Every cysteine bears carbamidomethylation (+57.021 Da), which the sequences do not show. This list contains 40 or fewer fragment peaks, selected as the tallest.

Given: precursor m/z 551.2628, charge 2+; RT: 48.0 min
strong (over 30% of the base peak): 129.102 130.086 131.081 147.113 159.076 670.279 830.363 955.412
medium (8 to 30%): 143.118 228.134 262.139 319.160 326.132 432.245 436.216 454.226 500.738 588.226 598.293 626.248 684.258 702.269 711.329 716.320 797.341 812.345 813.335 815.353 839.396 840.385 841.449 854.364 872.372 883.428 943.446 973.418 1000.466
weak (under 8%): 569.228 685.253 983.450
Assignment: TGLNFDLGDK plus a sodium ion in place of a proton (+21.982 Da), site not determined [90%]
Fragment annotation: 147.113 -> y1 | 262.139 -> y2 | 319.160 -> y3 | 432.245 -> y4 | 716.320 -> y6 | 830.363 -> y7 | 943.446 -> y8 | 1000.466 -> y9 | 500.738 -> y9(2+) | 159.076 -> b2 | 670.279 -> b6 | 840.385 -> b8 | 955.412 -> b9 | 129.102 -> y1-H2O | 130.086 -> y1-NH3 | 813.335 -> y7-NH3 | 983.450 -> y9-NH3 | 131.081 -> a2 | 228.134 -> int(LN)

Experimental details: This sample is of Mus musculus origin. The study used heparin affinity proteomics to identify heparin-binding proteins in pancreas and plasma of normal mice and mice with caerulein-induced acute pancreatitis. This dataset covers the heparin-bound fraction of plasma from normal mice and mice with acute pancreatitis. Proteolysis: trypsin. Instrument used: Q Exactive.